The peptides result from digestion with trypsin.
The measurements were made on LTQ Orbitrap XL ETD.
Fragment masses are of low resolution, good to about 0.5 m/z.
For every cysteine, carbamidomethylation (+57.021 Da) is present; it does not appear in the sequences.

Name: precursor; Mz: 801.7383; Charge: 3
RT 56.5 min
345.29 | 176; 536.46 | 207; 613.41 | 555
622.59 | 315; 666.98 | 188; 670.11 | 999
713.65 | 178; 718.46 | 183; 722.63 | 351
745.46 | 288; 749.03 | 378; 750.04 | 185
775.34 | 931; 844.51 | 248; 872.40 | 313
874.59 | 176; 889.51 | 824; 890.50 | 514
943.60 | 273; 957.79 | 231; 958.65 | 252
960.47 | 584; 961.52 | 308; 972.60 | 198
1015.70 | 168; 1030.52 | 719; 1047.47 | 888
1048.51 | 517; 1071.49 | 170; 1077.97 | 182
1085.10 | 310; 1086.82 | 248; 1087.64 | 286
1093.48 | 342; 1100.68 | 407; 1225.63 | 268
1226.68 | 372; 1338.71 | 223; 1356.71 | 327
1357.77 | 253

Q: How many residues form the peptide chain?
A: Residue count: 23.

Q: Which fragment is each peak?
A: 670.11 (b13-18^2), 775.34 (y7), 1047.47 (y10), 889.51 (y8), 960.47 (y9), 613.41 (b12-18^2), 1048.51 (y10+i), 890.50 (y8+i), 749.03 (b15-18^2), 722.63 (b14^2), 1356.71 (b13), 622.59 (b12^2), 872.40 (y8-17), 961.52 (y9+i), 745.46 (b7), 943.60 (y18^2), 1225.63 (b12-18), 1357.77 (b13+i), 844.51 (b8), 1086.82 (b21^2), 1338.71 (b13-18), 536.46 (b10^2), 972.60 (b9), 666.98 (y13^2), 718.46 (y6), 713.65 (b14-18^2), 345.29 (y3), 1071.49 (b10)

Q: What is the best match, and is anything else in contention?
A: VTSTENIVQVATISANGDEELGR - 0.99

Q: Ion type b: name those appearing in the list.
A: b7, b8, b9, b10, b12, b13, b14 and b21.